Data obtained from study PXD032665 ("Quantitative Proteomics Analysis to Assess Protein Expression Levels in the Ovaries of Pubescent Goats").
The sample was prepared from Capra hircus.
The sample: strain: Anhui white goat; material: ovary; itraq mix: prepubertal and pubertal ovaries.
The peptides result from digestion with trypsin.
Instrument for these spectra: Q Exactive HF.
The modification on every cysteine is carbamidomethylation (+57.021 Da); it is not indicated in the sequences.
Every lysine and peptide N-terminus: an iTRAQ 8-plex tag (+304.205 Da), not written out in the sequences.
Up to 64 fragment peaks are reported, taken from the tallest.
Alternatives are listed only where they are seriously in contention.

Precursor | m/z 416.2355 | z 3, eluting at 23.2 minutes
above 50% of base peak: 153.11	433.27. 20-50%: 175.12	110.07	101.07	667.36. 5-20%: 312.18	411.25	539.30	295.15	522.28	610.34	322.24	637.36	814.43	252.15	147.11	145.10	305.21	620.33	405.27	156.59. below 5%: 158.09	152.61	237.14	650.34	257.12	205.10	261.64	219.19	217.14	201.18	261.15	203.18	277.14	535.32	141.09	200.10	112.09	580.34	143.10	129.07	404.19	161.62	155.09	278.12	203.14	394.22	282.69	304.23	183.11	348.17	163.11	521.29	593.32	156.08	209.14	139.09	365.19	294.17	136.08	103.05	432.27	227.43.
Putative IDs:
* QFGAQVHR, 0.99
Modifications: only the fixed ones | Elemental formula: C48[13C]7H87N18[15N]O14 | Mass error: -3.1 ppm | Matched intensity: 60% | Measured neutral mass: 1245.685 Da
Assignments:
- b1, 433.27
- y1, 175.12
- Imm-H, 110.07
- Imm-Q, 101.07
- y6, 667.36
- y2, 312.18
- y3, 411.25
- y4, 539.30
- y2-17, 295.15
- y4-17, 522.28
- y5, 610.34
- b3, 637.36
- y7, 814.43
- b3-17, 620.33
- y2^2+, 156.59
- y1-17, 158.09
- internal-VH, 237.14
- internal-GAQ, 257.12
- internal-FG, 205.10
- y4-17^2+, 261.64
- internal-AQ, 200.10
- Imm-R-17, 112.09
- b2, 580.34
- internal-GA, 129.07
- internal-FGAQ, 404.19
- y3-17, 394.22
- y4-18, 521.29
- y5-17, 593.32
- internal-VH-28, 209.14
- internal-QVH, 365.19
- y2-18, 294.17